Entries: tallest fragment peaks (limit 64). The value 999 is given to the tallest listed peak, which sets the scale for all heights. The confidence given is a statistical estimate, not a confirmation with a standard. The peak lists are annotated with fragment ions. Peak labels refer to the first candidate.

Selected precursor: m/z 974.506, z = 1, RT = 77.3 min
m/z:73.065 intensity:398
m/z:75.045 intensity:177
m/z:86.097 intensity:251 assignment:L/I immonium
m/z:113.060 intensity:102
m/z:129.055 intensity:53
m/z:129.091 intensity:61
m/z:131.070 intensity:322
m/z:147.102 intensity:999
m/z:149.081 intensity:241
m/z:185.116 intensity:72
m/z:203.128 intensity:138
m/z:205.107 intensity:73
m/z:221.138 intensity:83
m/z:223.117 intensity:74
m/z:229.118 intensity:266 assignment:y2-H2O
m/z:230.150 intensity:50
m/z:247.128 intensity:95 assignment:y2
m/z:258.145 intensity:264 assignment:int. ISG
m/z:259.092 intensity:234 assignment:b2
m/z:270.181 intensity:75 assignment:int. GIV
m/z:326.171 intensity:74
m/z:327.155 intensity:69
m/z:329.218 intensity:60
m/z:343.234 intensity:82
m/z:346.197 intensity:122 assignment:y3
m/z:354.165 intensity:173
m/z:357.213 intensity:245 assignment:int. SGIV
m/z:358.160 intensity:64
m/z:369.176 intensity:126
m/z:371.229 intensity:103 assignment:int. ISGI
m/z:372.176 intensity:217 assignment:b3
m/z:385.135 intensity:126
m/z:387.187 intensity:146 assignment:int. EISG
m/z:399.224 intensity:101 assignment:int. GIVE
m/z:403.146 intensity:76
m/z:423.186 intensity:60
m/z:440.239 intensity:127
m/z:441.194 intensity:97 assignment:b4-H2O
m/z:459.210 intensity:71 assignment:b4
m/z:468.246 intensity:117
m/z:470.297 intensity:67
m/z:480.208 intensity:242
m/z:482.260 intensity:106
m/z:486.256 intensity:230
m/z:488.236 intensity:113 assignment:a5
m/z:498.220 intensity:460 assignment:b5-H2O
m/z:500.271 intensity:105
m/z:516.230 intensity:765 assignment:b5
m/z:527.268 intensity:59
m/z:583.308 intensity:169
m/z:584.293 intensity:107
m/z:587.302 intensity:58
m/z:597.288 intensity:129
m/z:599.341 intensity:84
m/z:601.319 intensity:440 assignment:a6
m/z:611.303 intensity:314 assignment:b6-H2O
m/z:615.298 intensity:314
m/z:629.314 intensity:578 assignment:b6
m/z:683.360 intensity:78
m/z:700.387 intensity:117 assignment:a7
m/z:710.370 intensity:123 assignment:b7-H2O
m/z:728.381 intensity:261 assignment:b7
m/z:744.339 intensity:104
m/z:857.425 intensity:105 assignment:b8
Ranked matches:
* EEISGIVEV: 0.99
Modifications: none | Chemical formula: C42H71N9O17 | Monoisotopic mass: 973.4968 Da | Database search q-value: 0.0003 | Source protein: Replication protein A 14 kDa subunit (RPA3, P35244) | Residues: 61-69 | Measured neutral mass: 973.499 Da | Residues the ladder does not order: none

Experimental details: The biological source of the sample is Homo sapiens. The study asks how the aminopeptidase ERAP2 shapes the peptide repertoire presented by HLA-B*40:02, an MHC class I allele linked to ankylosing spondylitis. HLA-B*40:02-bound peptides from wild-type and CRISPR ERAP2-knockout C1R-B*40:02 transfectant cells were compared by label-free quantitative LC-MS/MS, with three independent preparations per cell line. Recorded for this sample: strain: HMy2.C1R transfected with HLA-B*40:02; material: B lymphoblastoid cells; extract: HLA class I-bound peptides (W6/32 immunoaffinity, acid elution). The peptides were measured without protease digestion. Instrument used: Q Exactive. Fragmentation used: HCD.